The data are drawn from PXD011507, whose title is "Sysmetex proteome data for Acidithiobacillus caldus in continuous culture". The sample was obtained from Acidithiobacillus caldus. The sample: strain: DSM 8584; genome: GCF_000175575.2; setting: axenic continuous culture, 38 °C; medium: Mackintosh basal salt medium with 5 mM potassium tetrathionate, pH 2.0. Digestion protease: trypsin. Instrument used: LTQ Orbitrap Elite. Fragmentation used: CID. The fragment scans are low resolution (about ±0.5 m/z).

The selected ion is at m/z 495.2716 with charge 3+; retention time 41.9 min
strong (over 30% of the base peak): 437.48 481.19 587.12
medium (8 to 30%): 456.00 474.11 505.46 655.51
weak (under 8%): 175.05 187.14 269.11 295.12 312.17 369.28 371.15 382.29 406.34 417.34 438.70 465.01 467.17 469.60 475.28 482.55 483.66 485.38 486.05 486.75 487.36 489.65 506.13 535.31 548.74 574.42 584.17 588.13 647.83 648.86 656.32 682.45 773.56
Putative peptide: (carb)-MHYVVANRVPVR (probable)
Modified residues: carbamylation on the N-terminus
Calculated monoisotopic mass: 1482.7878 Da
Precursor mass error: +3.5 ppm
Matched intensity: 50%
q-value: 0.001
From protein: Antibiotic biosynthesis monooxygenase (BAE27_05600, A0A1E7YNW5)
Residues: 1-12
Organism: Acidithiobacillus caldus
Observed mass: 1482.793 Da
Ion assignments:
437.48 y11+++ or b11+++
587.12 y10++
505.46 y9++
456.00 y8++
655.51 b11++ or y11++
312.17 b2
371.15 y3
574.42 b4
406.34 y7++